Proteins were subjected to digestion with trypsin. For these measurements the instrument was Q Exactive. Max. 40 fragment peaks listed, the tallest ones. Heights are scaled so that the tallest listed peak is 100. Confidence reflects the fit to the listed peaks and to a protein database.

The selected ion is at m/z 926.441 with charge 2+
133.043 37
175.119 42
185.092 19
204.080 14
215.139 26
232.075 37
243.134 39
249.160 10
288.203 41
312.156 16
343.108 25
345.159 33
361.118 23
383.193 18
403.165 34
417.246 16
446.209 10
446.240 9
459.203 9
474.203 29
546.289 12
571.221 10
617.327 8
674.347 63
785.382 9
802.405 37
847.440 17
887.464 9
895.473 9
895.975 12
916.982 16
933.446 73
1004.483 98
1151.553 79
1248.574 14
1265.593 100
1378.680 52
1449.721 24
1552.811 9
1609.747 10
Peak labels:
1265.593 → y11
1004.483 → y9
1151.553 → y10
933.446 → y8
674.347 → y6
1378.680 → y12
175.119 → y1
288.203 → y2
243.134 → b2
133.043 → imm C(cam)
802.405 → y7
232.075 → internal-C(+57.02)A
403.165 → b3
345.159 → internal-C(+57.02)AL
474.203 → b4
215.139 → a2
343.108 → internal-EC(+57.02)A-H2O
1449.721 → y13
361.118 → internal-EC(+57.02)A
417.246 → y3
1248.574 → y11-NH3
204.080 → internal-C(+57.02)A-CO
546.289 → y4
446.209 → a4
1609.747 → y14
785.382 → y7-NH3
459.203 → internal-C(+57.02)ALN
446.240 → internal-ALNF
617.327 → y5
Sequence: IEC(+57.02)ALNFAMQGAEEIR
Est. probability: 99%
Mods: carbamidomethylation on C3; Molecular formula: C78H126N22O26S2; Explained intensity: 87%; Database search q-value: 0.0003; Residues the ladder does not order: I1-E2